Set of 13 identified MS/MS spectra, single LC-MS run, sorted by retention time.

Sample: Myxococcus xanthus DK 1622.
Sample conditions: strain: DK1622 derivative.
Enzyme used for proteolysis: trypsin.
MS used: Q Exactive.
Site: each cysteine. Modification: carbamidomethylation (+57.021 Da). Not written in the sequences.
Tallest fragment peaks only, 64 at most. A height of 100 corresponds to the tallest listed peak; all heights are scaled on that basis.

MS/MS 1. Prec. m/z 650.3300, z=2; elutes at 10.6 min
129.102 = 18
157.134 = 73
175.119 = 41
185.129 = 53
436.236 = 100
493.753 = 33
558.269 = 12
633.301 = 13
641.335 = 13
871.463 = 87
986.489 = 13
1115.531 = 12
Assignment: ALEDPEKVNER
Chance of being right: 0.90
Calculated mass: 1298.6466 Da
Protein: Uncharacterized protein (MXAN_5404, Q1D1C2)
Assigned peaks:
ion	m/z
a2+	157.134
y1+	175.119
b2+	185.129
y7++	436.236
y8++	493.753
y9++	558.269
y7+	871.463
y8+	986.489
y9+	1115.531

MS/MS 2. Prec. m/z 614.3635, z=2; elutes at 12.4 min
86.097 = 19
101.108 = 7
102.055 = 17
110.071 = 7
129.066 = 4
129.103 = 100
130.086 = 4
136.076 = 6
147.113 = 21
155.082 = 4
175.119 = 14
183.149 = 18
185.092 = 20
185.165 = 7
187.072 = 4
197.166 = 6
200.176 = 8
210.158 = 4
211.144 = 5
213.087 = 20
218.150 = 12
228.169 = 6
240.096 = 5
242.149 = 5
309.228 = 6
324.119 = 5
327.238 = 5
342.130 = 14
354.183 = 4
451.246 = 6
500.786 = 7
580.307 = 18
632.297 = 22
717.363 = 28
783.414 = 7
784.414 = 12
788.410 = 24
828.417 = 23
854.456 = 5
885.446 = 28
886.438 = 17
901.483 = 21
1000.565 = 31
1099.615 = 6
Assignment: KVVLAHSGAFAK
Chance of being right: 0.99
Calculated mass: 1226.7135 Da
Protein: 5'-nucleotidase family protein (MXAN_2661, Q1D8Z3)
Assigned peaks:
ion	m/z
imm L/I	86.097
a1+	101.108
imm H	110.071
int(GA)	129.066
y1-H2O+	129.103
y1-NH3+	130.086
y1+	147.113
a2+	200.176
b2-H2O+	210.158
b2-NH3+	211.144
y2+	218.150
b2+	228.169
b3-H2O+	309.228
b3+	327.238
y9++	451.246
y10++	500.786
y6+	580.307
y7+	717.363
y8+	788.410
y9+	901.483
y10+	1000.565
y11+	1099.615

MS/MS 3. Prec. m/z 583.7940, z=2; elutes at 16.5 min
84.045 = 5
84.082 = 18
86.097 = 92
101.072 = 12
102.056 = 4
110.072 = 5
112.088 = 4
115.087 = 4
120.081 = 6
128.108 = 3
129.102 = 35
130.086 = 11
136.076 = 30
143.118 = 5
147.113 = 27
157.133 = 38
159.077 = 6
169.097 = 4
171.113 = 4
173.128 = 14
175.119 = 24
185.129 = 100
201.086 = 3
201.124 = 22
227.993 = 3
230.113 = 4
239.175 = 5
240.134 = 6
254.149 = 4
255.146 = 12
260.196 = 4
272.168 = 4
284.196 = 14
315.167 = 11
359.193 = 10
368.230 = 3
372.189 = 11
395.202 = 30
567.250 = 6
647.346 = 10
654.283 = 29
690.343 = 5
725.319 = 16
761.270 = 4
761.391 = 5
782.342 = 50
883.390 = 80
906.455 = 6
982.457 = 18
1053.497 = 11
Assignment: IAVTGASGDYGR
Chance of being right: 0.99
Calculated mass: 1165.5728 Da
Protein: NAD-dependent epimerase/dehydratase domain-containing protein (MXAN_4027, Q1D567)
Assigned peaks:
ion	m/z
imm L/I	86.097
imm R-NH3	112.088
imm Y	136.076
int(AV-CO)	143.118
a2+	157.133
int(TG)	159.077
int(AV)	171.113
int(VT-CO)	173.128
y1+	175.119
b2+	185.129
int(VT)	201.124
int(TGA)	230.113
b3+	284.196
y3+	395.202
y5+	567.250
y6+	654.283
y7+	725.319
y8+	782.342
y9+	883.390
y10+	982.457
y11+	1053.497

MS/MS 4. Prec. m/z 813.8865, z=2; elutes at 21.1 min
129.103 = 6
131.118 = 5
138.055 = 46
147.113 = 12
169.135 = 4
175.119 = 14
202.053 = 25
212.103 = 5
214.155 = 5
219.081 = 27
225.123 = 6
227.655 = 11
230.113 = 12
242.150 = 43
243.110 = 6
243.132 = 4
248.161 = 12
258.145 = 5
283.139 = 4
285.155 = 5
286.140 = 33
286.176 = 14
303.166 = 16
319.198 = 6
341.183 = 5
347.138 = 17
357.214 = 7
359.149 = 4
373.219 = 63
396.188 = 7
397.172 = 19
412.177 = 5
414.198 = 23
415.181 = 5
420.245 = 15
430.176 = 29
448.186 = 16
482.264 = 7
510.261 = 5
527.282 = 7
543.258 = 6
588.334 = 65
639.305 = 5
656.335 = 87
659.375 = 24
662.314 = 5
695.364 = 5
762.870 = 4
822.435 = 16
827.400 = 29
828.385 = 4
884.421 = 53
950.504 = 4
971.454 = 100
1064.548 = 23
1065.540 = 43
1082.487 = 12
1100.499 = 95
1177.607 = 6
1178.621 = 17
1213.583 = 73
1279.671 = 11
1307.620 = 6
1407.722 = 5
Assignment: GDLQLESGGNPGEPTR
Chance of being right: 0.99
Calculated mass: 1625.7645 Da
Protein: Lipoprotein (MXAN_1343, Q1DCM3)
Assigned peaks:
ion	m/z
y1+	175.119
int(NP)	212.103
int(LQ-CO)	214.155
int(LE-H2O)	225.123
int(LQ)	242.150
int(LE)	243.132
a3+	258.145
b3+	286.140
y3+	373.219
b4-H2O+	396.188
b4-NH3+	397.172
b4+	414.198
b5-NH3+	510.261
b5+	527.282
b6-NH3+	639.305
y13-H2O++	662.314
y8+	827.400
y9+	884.421
b10+	971.454
y11-H2O+	1082.487
y11+	1100.499
y12+	1213.583
Probably co-isolated: AM[Oxidation]QTINQYAPATATK, 2+, precursor 812.90. Ions: y1+ 147.113, b2+ 219.081, y2+ 248.161, y3+ 319.198, b3+ 347.138, y4+ 420.245, b4+ 448.186, y6+ 588.334, y7+ 659.375, y8+ 822.435

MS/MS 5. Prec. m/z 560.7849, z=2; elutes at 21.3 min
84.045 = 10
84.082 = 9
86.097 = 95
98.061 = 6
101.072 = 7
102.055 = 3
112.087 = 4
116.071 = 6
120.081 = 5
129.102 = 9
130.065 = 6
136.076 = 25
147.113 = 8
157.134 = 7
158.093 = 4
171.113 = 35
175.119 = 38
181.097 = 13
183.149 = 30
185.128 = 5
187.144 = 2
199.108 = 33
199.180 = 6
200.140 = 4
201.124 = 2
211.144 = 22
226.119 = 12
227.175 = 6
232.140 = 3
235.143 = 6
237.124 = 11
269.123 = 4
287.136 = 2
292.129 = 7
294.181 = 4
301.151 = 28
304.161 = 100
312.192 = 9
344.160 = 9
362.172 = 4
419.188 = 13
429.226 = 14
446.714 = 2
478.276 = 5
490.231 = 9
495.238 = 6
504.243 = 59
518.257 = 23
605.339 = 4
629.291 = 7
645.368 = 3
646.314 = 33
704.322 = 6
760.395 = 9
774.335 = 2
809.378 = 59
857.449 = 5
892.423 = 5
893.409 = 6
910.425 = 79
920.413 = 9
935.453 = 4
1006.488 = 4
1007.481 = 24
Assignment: LPTYQVDER
Chance of being right: 0.99
Calculated mass: 1119.5560 Da
Protein: Hydrolase (MXAN_1138, Q1DD75)
Assigned peaks:
ion	m/z
imm E-H2O	84.045
imm L/I	86.097
imm Q	101.072
imm E	102.055
imm R-NH3	112.087
imm Y	136.076
y1-NH3+	158.093
int(PT-CO)	171.113
y1+	175.119
int(PT-H2O)	181.097
a2+	183.149
int(PT)	199.108
b2+	211.144
y2-NH3+	287.136
int(YQ)	292.129
b3-H2O+	294.181
y2+	304.161
b3+	312.192
int(PTY-H2O)	344.160
int(PTY)	362.172
y3+	419.188
y7-H2O++	446.714
int(PTYQ)	490.231
y8-H2O++	495.238
y8++	504.243
y4+	518.257
y5-NH3+	629.291
y5+	646.314
int(PTYQVD)	704.322
y6+	809.378
y7-H2O+	892.423
y7+	910.425
y8+	1007.481

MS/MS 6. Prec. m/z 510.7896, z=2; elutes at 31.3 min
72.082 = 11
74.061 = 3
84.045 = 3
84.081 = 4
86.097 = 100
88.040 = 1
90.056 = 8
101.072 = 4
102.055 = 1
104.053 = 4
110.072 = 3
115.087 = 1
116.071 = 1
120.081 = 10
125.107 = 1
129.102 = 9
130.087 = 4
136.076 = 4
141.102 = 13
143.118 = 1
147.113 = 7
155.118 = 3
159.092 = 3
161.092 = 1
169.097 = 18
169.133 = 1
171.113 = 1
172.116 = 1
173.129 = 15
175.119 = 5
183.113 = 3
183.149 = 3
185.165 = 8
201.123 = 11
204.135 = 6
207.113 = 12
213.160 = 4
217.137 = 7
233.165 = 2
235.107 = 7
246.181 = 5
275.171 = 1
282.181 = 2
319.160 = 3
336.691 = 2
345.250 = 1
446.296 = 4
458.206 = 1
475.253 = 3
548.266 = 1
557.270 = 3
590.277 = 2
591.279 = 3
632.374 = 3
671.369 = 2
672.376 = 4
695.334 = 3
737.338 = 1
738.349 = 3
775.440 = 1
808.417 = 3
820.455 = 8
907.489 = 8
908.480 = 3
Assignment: LSSTWTVVK
Chance of being right: 0.99
Calculated mass: 1019.5651 Da
Protein: NAD dependent epimerase/dehydratase family protein (MXAN_1527, Q1DC44)
Assigned peaks:
ion	m/z
imm V	72.082
imm T	74.061
imm K-NH3	84.081
imm L/I	86.097
y1-H2O+	129.102
y1-NH3+	130.087
y1+	147.113
imm W	159.092
a2+	173.129
b2-H2O+	183.113
b2+	201.123
y2+	246.181
y3+	345.250
y4+	446.296
b5-H2O+	557.270
y5+	632.374
y7+	820.455
y8+	907.489

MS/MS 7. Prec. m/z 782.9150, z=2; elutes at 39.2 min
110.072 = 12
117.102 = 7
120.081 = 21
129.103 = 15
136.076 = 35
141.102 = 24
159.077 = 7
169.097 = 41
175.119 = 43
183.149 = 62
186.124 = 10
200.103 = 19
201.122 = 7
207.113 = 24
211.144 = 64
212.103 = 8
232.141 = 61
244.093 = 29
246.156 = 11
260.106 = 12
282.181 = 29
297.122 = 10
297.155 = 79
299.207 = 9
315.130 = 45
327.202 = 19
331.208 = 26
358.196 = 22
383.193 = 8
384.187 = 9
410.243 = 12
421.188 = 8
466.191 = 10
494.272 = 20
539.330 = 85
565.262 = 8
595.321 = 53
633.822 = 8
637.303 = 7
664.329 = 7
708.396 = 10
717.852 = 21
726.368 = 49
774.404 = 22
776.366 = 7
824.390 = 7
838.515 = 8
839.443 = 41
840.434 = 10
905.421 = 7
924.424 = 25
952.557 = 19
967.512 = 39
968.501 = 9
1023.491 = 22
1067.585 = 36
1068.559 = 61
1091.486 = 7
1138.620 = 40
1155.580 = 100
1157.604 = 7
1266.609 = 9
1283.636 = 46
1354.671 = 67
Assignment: LPAQSTQMLTYVGR
Chance of being right: 0.99
Calculated mass: 1563.8079 Da
Protein: Ig-like domain-containing protein (MXAN_4439, Q1D413)
Assigned peaks:
ion	m/z
imm Y	136.076
int(PA-CO)	141.102
int(PA)	169.097
y1+	175.119
a2+	183.149
int(AQ)	200.103
b2+	211.144
y2+	232.141
int(QM)	260.106
b3+	282.181
int(PAQ)	297.155
y3+	331.208
int(PAQS)	384.187
b4+	410.243
y4+	494.272
y5+	595.321
y6+	708.396
y13-NH3++	717.852
b7+	726.368
precursor-NH3++	774.404
y7+	839.443
y8+	967.512
y9+	1068.559
y10+	1155.580
y11-NH3+	1266.609
y11+	1283.636
y12+	1354.671

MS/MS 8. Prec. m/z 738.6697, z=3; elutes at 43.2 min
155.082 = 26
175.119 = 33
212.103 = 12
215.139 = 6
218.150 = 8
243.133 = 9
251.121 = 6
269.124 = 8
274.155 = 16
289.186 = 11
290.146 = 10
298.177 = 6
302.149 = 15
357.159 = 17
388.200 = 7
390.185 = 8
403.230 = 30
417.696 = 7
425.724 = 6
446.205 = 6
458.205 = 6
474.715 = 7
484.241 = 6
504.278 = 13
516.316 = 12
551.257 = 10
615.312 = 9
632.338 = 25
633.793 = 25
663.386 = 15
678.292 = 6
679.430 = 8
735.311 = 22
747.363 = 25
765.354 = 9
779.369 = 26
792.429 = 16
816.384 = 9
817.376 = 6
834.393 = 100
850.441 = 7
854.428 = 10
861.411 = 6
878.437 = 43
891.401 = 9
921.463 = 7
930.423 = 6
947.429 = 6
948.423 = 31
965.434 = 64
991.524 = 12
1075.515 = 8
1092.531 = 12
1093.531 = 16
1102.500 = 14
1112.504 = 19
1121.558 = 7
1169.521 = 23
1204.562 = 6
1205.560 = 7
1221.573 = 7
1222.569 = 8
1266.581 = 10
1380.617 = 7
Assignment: CPVTGYGVGGPGFMSDQTLDR
Chance of being right: 0.99
Calculated mass: 2212.9881 Da
Protein: TonB-dependent receptor (MXAN_1450, Q1DCB6)
Assigned peaks:
ion	m/z
int(GP)	155.082
y1+	175.119
int(GGP)	212.103
int(TL)	215.139
int(GGPG)	269.124
y2+	290.146
int(PVT)	298.177
int(PGF)	302.149
b3+	357.159
y3+	403.230
y7++	417.696
b4+	458.205
y4+	504.278
y5-NH3+	615.312
y5+	632.338
y11++	633.793
b6+	678.292
b7+	735.311
y6+	747.363
y7-NH3+	817.376
b9+	891.401
b10-H2O+	930.423
y8-H2O+	947.429
b10+	948.423
y8+	965.434
b12+	1102.500
y9+	1112.504
y10+	1169.521
y11+	1266.581
b14+	1380.617

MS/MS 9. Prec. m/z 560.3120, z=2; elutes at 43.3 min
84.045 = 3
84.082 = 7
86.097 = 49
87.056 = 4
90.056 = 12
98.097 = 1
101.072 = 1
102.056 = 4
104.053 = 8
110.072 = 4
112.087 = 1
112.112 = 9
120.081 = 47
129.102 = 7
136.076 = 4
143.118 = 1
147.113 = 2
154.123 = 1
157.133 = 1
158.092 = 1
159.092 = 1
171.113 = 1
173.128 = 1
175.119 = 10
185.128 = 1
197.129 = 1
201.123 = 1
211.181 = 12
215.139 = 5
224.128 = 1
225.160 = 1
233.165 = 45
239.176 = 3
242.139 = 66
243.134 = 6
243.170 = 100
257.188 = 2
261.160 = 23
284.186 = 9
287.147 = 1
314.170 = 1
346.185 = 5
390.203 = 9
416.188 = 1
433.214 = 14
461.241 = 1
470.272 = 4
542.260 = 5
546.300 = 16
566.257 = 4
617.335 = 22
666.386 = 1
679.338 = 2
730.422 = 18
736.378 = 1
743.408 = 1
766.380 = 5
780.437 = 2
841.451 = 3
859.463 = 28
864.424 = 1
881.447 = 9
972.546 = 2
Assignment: FLELALSGNR
Chance of being right: 0.99
Calculated mass: 1118.6084 Da
Protein: Ig domain protein (MXAN_5098, Q1D271)
Assigned peaks:
ion	m/z
imm E-H2O	84.045
imm L/I	86.097
imm N	87.056
imm E	102.056
imm R-NH3	112.087
imm F	120.081
int(LA-CO)	157.133
y1-NH3+	158.092
int(LS-CO)	173.128
y1+	175.119
int(LA)	185.128
int(LS)	201.123
int(LE-CO)	215.139
a2+	233.165
int(LE)	243.134
b2+	261.160
int(ELA)	314.170
y3+	346.185
b3+	390.203
y4-NH3+	416.188
y4+	433.214
y5+	546.300
y6+	617.335
y7+	730.422
y8-H2O+	841.451
y8+	859.463
y9+	972.546

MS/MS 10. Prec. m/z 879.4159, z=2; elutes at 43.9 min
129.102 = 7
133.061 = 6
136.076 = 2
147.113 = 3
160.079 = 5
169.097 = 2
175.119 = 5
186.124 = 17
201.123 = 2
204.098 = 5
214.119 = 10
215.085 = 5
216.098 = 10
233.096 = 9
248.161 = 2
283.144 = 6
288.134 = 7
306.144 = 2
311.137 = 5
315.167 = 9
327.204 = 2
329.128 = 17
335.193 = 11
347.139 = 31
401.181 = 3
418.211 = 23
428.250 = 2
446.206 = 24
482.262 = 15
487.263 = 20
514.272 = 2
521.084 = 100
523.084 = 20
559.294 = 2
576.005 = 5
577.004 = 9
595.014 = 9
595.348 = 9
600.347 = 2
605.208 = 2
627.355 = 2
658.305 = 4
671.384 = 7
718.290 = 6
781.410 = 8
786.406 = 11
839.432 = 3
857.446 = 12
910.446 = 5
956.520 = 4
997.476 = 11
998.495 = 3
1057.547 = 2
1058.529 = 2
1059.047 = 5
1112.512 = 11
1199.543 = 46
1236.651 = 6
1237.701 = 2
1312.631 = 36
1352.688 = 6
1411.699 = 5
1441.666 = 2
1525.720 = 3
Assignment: MTNVISDSEGEIFSTK
Chance of being right: 0.99
Calculated mass: 1756.8189 Da
Protein: Lipoprotein (MXAN_6185, Q1CZ57)
Assigned peaks:
ion	m/z
y1-H2O+	129.102
y1+	147.113
int(NV-CO)	186.124
int(IS)	201.123
int(NV)	214.119
b2-H2O+	215.085
int(TN)	216.098
b2+	233.096
y2+	248.161
int(TNV)	315.167
int(NVI)	327.204
b3-H2O+	329.128
y3+	335.193
b3+	347.139
a4+	418.211
int(TNVI)	428.250
b4+	446.206
y4+	482.262
b5+	559.294
y5+	595.348
y7+	781.410
y8+	910.446
y9+	997.476
y10+	1112.512
y11+	1199.543
y12+	1312.631
y13+	1411.699

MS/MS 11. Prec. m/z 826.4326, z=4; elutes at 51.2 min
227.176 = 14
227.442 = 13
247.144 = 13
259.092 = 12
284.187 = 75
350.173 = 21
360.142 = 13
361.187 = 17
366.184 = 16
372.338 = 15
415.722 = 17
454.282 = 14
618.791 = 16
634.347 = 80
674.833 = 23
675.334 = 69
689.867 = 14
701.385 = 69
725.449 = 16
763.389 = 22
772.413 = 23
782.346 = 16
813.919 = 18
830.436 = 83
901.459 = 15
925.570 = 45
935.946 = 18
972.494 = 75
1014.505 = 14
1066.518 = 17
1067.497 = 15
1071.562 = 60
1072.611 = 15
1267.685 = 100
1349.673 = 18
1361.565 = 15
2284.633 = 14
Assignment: IIKEQLTVFVNFDETEEPVVAEAPKEEAK
Chance of being right: 0.90
Calculated mass: 3301.6970 Da
Protein: DNA-directed RNA polymerase subunit alpha (rpoA, Q1D748)
Assigned peaks:
ion	m/z
b2+	227.176
int(VF)	247.144
int(EE)	259.092
int(ETE)	360.142
int(FVN)	361.187
b8-H2O++	454.282
y12++	634.347
y13-H2O++	689.867
y6+	701.385
b6+	725.449
y14++	763.389
y7+	772.413
y15++	813.919
b14-NH3++	830.436
y8+	901.459
b8+	925.570
y17++	935.946
y9+	972.494
y19++	1066.518
y10+	1071.562
y12+	1267.685

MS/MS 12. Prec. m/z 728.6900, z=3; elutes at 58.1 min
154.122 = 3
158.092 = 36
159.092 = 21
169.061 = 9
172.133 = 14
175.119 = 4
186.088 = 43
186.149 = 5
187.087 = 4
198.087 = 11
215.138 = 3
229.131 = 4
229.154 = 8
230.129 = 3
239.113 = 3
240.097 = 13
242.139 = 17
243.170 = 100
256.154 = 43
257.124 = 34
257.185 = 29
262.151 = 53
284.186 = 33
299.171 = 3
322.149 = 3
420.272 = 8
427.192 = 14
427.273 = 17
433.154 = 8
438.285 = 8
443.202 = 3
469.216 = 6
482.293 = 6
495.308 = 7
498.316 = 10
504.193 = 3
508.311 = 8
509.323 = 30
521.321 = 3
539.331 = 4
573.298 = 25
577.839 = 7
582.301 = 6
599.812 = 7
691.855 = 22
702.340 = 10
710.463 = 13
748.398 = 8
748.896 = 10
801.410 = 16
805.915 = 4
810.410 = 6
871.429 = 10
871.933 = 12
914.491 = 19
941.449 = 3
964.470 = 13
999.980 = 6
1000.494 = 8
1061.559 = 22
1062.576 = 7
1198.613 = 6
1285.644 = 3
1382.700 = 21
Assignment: NAAWMDLPSHFIVEPVDSR
Chance of being right: 0.99
Calculated mass: 2183.0470 Da
Protein: Uncharacterized protein (MXAN_0735, Q1DEC2)
Assigned peaks:
ion	m/z
a2+	158.092
imm W	159.092
b2-NH3+	169.061
y1+	175.119
b2+	186.088
a3+	229.131
b3-H2O+	239.113
b3-NH3+	240.097
b3+	257.124
y2+	262.151
int(PSH)	322.149
int(WMD)	433.154
b4+	443.202
int(PSHF)	469.216
int(AWMD)	504.193
y5+	573.298
int(PSHFI)	582.301
y10++	599.812
y12++	691.855
y6+	702.340
y13++	748.398
y13++ 13C	748.896
y7+	801.410
y14++	805.915
y15++	871.429
y15++ 13C	871.933
y8+	914.491
y16++	964.470
y17++	999.980
y9+	1061.559
y10+	1198.613
y11+	1285.644
y12+	1382.700

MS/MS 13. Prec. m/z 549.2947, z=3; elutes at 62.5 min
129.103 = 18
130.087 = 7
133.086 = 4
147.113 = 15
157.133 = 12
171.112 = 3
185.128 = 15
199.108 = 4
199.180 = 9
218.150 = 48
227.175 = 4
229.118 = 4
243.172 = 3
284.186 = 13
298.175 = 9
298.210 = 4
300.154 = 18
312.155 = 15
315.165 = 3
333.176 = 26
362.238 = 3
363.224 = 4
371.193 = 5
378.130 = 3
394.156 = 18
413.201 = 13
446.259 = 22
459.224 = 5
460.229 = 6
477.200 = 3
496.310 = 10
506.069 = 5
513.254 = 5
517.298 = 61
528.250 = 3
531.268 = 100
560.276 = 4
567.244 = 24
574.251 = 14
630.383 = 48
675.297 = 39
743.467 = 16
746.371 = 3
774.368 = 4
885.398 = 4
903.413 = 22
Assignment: TPVDFDVEILALDAK
Chance of being right: 0.99
Calculated mass: 1644.8611 Da
Protein: Lipoprotein (MXAN_2660, Q1D8Z4)
Assigned peaks:
ion	m/z
y1-H2O+	129.103
y1-NH3+	130.087
y1+	147.113
int(LA-CO)	157.133
a2+	171.112
int(LA)	185.128
b2+	199.108
int(IL-CO)	199.180
y2+	218.150
int(IL)	227.175
int(VE)	229.118
b3+	298.175
int(ILA)	298.210
int(ALD)	300.154
int(PVD)	312.155
y3-H2O+	315.165
y3+	333.176
int(ALDA)	371.193
int(DFD)	378.130
b4+	413.201
y4+	446.259
int(PVDF)	459.224
int(VDFD)	477.200
y5+	517.298
b5+	560.276
int(PVDFD)	574.251
y6+	630.383
b6+	675.297
y7+	743.467
a7+	746.371
b7+	774.368
b8-H2O+	885.398
b8+	903.413